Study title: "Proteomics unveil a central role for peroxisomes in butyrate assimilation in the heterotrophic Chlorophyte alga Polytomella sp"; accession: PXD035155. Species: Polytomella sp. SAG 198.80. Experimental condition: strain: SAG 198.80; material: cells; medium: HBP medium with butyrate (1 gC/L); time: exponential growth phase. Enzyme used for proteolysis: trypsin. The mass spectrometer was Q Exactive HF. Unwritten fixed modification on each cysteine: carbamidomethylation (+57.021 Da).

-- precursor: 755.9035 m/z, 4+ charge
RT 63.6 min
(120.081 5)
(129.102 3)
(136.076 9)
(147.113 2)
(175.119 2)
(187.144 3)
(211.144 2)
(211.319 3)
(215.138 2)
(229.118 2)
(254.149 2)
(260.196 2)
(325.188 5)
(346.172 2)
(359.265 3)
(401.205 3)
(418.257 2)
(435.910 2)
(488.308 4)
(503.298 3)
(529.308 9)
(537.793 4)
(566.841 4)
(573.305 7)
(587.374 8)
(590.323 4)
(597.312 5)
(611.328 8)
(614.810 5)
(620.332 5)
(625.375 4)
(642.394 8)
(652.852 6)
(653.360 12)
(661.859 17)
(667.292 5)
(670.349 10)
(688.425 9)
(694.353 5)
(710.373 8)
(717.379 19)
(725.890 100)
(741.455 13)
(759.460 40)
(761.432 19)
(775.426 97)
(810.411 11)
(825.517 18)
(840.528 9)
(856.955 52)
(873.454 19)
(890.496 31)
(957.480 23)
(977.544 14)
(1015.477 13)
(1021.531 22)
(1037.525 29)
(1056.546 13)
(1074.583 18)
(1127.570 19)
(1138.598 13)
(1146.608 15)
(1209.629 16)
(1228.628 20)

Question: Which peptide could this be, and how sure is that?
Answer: RGDKPVPINPFTAGVYVATM[Oxidation]MATVEVLK
Probability correct: 90%
Lower-ranked matches: RGDKPVPINPFTAGVYVATMM[Oxidation]ATVEVLK (5%)

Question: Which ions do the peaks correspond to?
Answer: 147.113 -> y1 | 260.196 -> y2 | 359.265 -> y3 | 488.308 -> y4 | 587.374 -> y5 | 688.425 -> y6 | 759.460 -> y7 | 890.496 -> y8 | 1037.525 -> y9 | 1138.598 -> y10 | 1209.629 -> y11 | 653.360 -> b6 | 977.544 -> b9 | 661.859 -> b12++ | 725.890 -> b14++ | 775.426 -> b15++ | 856.955 -> b16++ | 129.102 -> y1-H2O | 741.455 -> y7-H2O | 1074.583 -> y10-CH4SO | 1127.570 -> y21-NH3++ | 652.852 -> b12-H2O++ | 717.379 -> b14-NH3++ | 625.375 -> a6 | 211.144 -> int(PI) | 229.118 -> int(VE) | 325.188 -> int(PIN) | 401.205 -> int(ATVE) | 573.305 -> int(PFTAGV) | 120.081 -> imm F | 136.076 -> imm Y

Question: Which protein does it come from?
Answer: Acetohydroxy-acid reductoisomerase (PPAR00522_LOCUS1196, A0A7S0UNF4, Polytomella parva), residues 409 to 436 (not unique: other genes encoding it, 1).

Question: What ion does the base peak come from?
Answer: The signal at m/z 725.890 corresponds to b14++, namely the first 14 residues (RGDKPVPINPFTAG), charge 2+.

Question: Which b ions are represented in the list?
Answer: b6, b9, b12, b14, b15 and b16.